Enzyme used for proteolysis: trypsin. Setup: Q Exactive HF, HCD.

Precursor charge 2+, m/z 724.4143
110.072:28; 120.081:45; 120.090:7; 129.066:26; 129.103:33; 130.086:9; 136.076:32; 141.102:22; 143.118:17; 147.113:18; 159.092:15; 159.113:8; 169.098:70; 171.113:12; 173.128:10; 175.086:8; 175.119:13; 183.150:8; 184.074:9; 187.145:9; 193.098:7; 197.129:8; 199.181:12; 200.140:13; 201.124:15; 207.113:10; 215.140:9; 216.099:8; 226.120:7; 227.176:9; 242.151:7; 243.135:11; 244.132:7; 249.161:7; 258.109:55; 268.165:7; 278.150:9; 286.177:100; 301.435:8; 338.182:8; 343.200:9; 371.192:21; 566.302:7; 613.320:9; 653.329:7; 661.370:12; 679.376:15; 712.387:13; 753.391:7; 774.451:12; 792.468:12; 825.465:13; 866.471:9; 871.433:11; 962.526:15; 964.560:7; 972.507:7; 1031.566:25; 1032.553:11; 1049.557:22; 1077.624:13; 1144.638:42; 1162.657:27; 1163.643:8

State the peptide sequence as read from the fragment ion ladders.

The precursor m/z of 724.4143 at charge 2+ translates to a neutral mass of 1446.814 Da.

y ions in order from the C-terminus, measured from water plus a proton (19.018):
y ion 286.177: +267.159 = a stretch that the mass alone does not identify
y ion 964.560: +678.383 = a stretch that the mass alone does not identify
y ion 1077.624: +113.064 = L/I
MH+ - last y ion: 370.20 = a stretch that the mass alone does not identify

b-ion series, N-terminus onward, starting at 1.007 (a proton):
b ion 129.066: +128.059 = tentatively Q, or A + G, order unknown
b ion 258.109: +129.043 = E
b ion 371.192: +113.083 = L/I
b ion 613.320: +242.128 = tentatively E + L/I, or K + N, order unknown
b ion 712.387: +99.067 = V
b ion 825.465: +113.078 = L/I
b ion 962.526: +137.061 = H
b ion 1049.557: +87.031 = S
b ion 1162.657: +113.100 = L/I
From the last b ion up to MH+ less water: 267.15 = a stretch that the mass alone does not identify

Across the two ladders, b 613.320 to the complement of y 964.560: 129.05 = E

Putting the steps together: <128.059>ELLEVLHSL<267.159>. This is not a full sequence. Leu and Ile weigh the same, so both are written L.

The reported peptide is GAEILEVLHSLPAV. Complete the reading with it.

128.059 = GA (calculated 128.059)
267.159 = PAV (calculated 267.158)
The peptide's calculated mass is 1446.808 Da.

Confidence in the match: 0.99
Assigned peaks:
- y3, 286.177
- b3, 258.109
- b11-H2O, 1144.638
- H immonium, 110.072
- b11, 1162.657
- b2, 129.066
- b10-H2O, 1031.566
- b10, 1049.557
- b4, 371.192
- b9, 962.526
- y10, 1077.624
- b7, 712.387
- b8, 825.465
- y2-H2O, 171.113
- a4, 343.200
- b6, 613.320
- int. LHS, 338.182
- y9, 964.560
- y3-H2O, 268.165